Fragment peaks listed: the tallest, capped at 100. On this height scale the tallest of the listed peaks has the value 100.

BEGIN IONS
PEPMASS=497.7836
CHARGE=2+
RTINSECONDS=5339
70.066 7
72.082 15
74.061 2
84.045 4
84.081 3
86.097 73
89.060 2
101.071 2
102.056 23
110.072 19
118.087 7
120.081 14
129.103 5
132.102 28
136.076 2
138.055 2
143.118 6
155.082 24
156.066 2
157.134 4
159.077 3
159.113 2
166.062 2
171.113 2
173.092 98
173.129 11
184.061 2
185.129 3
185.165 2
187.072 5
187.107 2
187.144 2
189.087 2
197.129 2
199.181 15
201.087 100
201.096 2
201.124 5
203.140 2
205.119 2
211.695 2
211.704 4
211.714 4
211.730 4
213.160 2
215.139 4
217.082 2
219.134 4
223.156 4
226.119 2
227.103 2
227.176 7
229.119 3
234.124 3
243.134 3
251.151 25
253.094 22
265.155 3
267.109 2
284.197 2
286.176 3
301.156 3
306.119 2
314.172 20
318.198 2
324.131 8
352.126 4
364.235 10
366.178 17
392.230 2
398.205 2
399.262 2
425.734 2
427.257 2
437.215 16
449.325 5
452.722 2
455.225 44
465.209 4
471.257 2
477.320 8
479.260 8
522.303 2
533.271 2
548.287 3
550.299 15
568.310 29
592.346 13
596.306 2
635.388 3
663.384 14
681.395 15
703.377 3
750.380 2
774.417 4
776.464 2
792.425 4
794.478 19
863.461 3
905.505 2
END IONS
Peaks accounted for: {"y1 +L": 132.102, "y2 +A": 203.140, "y4 +HD": 455.225, "y5 +L": 568.310, "y6 +I": 681.395, "y7 +L": 794.478, "b2 +AE": 201.087, "b3 +L": 314.172, "b4 +I": 427.257, "b7 +LHD": 792.425, "b8 +A": 863.461, "y2-H2O": 185.129, "y4-H2O": 437.215, "y5-H2O": 550.299, "y6-H2O": 663.384, "y7-H2O": 776.464, "y8-H2O": 905.505, "b7-H2O": 774.417, "a2": 173.092, "a3": 286.176, "a4": 399.262, "internal DA-CO": 159.077, "internal DA": 187.072, "internal LI-CO": 199.181, "internal EL-CO": 215.139, "internal LH-CO": 223.156, "internal LI": 227.176, "internal EL": 243.134, "internal LH": 251.151, "internal HD": 253.094, "internal HDA": 324.131, "internal ILH": 364.235, "internal LHD": 366.178, "internal LILH": 477.320, "internal ILHD": 479.260, "imm. E-H2O": 84.045, "imm. L/I": 86.097, "imm. E": 102.056, "imm. H": 110.072}
First choice: AELILHDAL [99%]
Modifications: none
Chemical formula: C45H75N11O14
Calculated monoisotopic mass: 993.5495 Da
Precursor error: +3.2 ppm
Share of listed intensity explained: 74%
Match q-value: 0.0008
Species: Homo sapiens
Neutral mass: 993.553 Da
Order not shown by the fragments: A1-E2, H6-D7

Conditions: Sample from Homo sapiens. Recorded for this sample: strain: HAP1; material: cultured cells; extract: HLA class I immunopeptides (W6/32 immunoprecipitation). Data were acquired on peptides that had not been treated with a protease. Note that the data were acquired on Q Exactive HF with HCD fragmentation.